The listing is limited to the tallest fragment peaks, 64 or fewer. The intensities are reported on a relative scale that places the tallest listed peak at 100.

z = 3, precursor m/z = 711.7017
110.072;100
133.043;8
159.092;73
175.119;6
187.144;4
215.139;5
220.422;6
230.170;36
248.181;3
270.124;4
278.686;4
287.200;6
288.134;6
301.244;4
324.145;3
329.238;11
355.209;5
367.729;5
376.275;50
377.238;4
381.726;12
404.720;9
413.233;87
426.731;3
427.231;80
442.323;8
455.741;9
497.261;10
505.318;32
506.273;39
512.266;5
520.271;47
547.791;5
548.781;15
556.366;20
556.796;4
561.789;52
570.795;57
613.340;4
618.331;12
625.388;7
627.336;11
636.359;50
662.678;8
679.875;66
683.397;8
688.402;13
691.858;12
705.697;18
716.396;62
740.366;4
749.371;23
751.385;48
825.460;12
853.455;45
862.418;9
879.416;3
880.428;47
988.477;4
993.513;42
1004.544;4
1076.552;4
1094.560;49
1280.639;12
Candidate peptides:
1) [+229.1629]-VLNC[+57.0215]HWTLEDMEK[+229.1629], 99%
Chemical formula: C88[13C]8H151N21[15N]2O27S2
Monoisotopic mass: 2132.0800 Da
Species: Oceanidesulfovibrio marinus
Measured neutral mass: 2132.083 Da
Cleavage: one end was not made by the enzyme
Residues the ladder does not order: none
Assignments: [(376.275, "y1"), (505.318, "y2"), (636.359, "y3"), (751.385, "y4"), (880.428, "y5"), (993.513, "y6"), (497.261, "y6^2+"), (1094.560, "y7"), (1280.639, "y8"), (329.238, "b1"), (442.323, "b2"), (556.366, "b3"), (716.396, "b4"), (853.455, "b5"), (427.231, "b5^2+"), (520.271, "b6^2+"), (570.795, "b7^2+"), (627.336, "b8^2+"), (691.858, "b9^2+"), (749.371, "b10^2+"), (879.416, "b12^2+"), (862.418, "y5-H2O"), (1076.552, "y7-H2O"), (561.789, "b7-H2O^2+"), (618.331, "b8-H2O^2+"), (740.366, "b10-H2O^2+"), (301.244, "a1"), (688.402, "a4"), (825.460, "a5"), (705.697, "parent-H2O^3+"), (187.144, "internal TL-CO"), (215.139, "internal TL"), (270.124, "internal WT-H2O"), (288.134, "internal WT"), (324.145, "internal HW"), (110.072, "Imm-H"), (133.043, "Imm-C(cam)"), (159.092, "Imm-W"), (230.170, "tag ion")]

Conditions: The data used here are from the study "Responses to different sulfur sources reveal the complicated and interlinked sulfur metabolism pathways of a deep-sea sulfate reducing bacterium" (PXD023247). Species of origin: Oceanidesulfovibrio marinus. Experimental condition: run type: fraction series; strain: CS1; material: cells. The enzyme used for digestion was trypsin. Fragment spectra were generated by HCD and measured on Q Exactive Plus.